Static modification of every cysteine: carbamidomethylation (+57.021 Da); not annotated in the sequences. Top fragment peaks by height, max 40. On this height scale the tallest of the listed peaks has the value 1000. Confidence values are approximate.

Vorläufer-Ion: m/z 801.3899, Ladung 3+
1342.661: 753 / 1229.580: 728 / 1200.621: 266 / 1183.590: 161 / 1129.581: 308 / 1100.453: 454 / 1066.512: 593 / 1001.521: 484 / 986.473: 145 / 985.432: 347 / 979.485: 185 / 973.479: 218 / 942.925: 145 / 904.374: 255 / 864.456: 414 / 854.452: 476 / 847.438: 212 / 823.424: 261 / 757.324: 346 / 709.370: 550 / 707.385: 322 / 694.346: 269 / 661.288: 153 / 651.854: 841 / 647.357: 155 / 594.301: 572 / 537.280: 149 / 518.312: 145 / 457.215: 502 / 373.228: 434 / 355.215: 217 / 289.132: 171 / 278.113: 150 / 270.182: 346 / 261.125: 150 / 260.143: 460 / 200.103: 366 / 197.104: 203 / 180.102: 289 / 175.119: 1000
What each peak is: 175.119 -> y1, 537.280 -> y4, 594.301 -> y5, 707.385 -> y6, 854.452 -> y7, 1001.521 -> y8, 1129.581 -> y9, 1200.621 -> y10, 261.125 -> b2, 661.288 -> b6, 904.374 -> b9, 1183.590 -> y10-NH3, 985.432 -> b10-H2O
Possible sequences:
#1 LM(ox)EEAAEGGVAQAQFFIGQAYR (high, 99%)
Modifications: oxidation on M2 | Formula: C106H160N28O34S | Bonds covered: 11 of 21 | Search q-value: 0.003 | Taxon: Nitrospira moscoviensis | Order not fixed by the main ion series: L1-M2, E3-A6, E7-G9, V10-Q12, Q19-Y21
Likely co-fragmented peptide: GRQDGQDLDDWLRAEEIVMR, charge 3, m/z 801.39; its peaks: 457.215 -> b4, 518.312 -> y4, 647.357 -> y5, 757.324 -> b7, 847.438 -> y7

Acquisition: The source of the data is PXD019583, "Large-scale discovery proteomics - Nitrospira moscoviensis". The sample under study is from Nitrospira moscoviensis. The sample: strain: M-1; genome: NZ_CP011801.1; material: cells; medium: NOB mineral salts medium with nitrite; setting: membrane bioreactor, steady state; extract: membrane protein fraction (DDM solubilised). The proteins underwent trypsin digestion. Measured on Q Exactive.